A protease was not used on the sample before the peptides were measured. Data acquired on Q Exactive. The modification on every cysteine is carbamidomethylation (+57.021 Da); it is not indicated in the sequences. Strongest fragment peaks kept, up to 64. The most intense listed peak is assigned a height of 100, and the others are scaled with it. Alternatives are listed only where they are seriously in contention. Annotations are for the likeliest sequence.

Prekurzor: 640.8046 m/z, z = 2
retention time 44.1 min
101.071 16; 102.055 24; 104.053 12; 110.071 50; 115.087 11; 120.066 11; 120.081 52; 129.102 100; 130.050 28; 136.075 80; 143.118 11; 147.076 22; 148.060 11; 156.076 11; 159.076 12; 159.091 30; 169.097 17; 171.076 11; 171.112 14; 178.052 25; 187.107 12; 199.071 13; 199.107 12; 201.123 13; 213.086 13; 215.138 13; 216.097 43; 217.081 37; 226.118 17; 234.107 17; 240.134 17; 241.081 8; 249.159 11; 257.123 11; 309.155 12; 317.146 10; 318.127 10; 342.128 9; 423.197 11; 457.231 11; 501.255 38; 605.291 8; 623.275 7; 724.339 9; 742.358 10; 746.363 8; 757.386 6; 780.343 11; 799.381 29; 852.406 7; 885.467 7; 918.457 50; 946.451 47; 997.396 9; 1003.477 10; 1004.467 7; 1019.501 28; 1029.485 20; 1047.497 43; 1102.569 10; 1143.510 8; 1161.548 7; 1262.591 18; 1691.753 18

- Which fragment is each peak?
  120.07	y_1 +T
234.11	y_2 +N
780.34	y_8
159.08	b_2 +TG
501.26	b_4 +WR
742.36	b_7 +PGS
799.38	b_8 +G
946.45	b_9 +F
1047.50	b_10 +T
1161.55	b_11 +N
102.06	y_1-H2O
216.10	y_2-H2O
217.08	y_2-NH3
317.15	y_3-H2O
318.13	y_3-NH3
1029.49	b_10-H2O
918.46	a_9
1019.50	a_10
120.08	imm. F
159.09	imm. W

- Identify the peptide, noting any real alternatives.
  TGWRPGSGFTNT 0.99

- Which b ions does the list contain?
  b2, b4, b7, b8, b9, b10 and b11.

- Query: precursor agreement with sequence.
  By calculation the m/z is 640.8046, which means an error of +0.1 ppm.

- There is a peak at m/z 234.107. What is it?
  The ion at m/z 234.107 is y_2, corresponding to the last 2 residues (NT), charge 1+.

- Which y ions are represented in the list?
  y1, y2 and y8.